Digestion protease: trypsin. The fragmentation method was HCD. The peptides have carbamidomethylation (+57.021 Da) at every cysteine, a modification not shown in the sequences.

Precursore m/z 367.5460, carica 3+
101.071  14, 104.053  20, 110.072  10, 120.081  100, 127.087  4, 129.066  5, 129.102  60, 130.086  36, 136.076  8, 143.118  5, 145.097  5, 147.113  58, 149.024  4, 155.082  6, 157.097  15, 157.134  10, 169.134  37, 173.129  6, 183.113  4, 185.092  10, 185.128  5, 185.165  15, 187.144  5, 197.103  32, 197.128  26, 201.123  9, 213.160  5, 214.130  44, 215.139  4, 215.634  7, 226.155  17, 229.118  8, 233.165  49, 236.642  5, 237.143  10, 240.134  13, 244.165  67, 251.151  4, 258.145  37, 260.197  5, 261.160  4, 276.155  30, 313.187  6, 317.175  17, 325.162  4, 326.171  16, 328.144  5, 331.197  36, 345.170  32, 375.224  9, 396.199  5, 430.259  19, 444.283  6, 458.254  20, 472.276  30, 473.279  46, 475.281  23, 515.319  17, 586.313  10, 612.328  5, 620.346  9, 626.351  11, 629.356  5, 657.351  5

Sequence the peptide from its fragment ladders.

Neutral precursor mass: 1099.616 Da, from m/z 367.5460 at charge 3+.

Series: y; read from: C-terminus; start: water plus a proton (19.018):
y1 147.113: +128.095 = K
y2 244.165: +97.052 = P
y3 331.197: +87.032 = S
y4 444.283: +113.086 = L/I
y5 515.319: +71.036 = A
Between the last y ion and the whole peptide (MH+): 585.30 = a gap of unknown composition

Here is the b series, read from the N-terminus and starting from a proton (1.007):
b2 214.130: +213.123 = a gap that could be G + R, or N + V
b3 345.170: +131.040 = M
b4 458.254: +113.084 = L/I
b5 586.313: +128.059 = Q
b6 657.351: +71.038 = A

That gives [213.123]MLQALSPK; these steps do not settle the rest. L stands for leucine or isoleucine, which have the same mass.

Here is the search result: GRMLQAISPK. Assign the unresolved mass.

- GR: calculated 213.123, observed 213.123
Calculated mass 1099.617 Da; observed 1099.616 Da.

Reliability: very high
Peak identities: 101.071 [immonium Q]; 104.053 [immonium M]; 129.102 [y1-18]; 130.086 [y1-17]; 147.113 [y1]; 157.097 [y3-18^2+]; 197.103 [b2-17]; 214.130 [b2]; 226.155 [y2-18]; 244.165 [y2]; 313.187 [y3-18]; 317.175 [a3]; 328.144 [b3-17]; 331.197 [y3]; 345.170 [b3]; 430.259 [a4]; 444.283 [y4]; 458.254 [b4]; 515.319 [y5]; 586.313 [b5]; 626.351 [y6-17]; 629.356 [a6]; 657.351 [b6]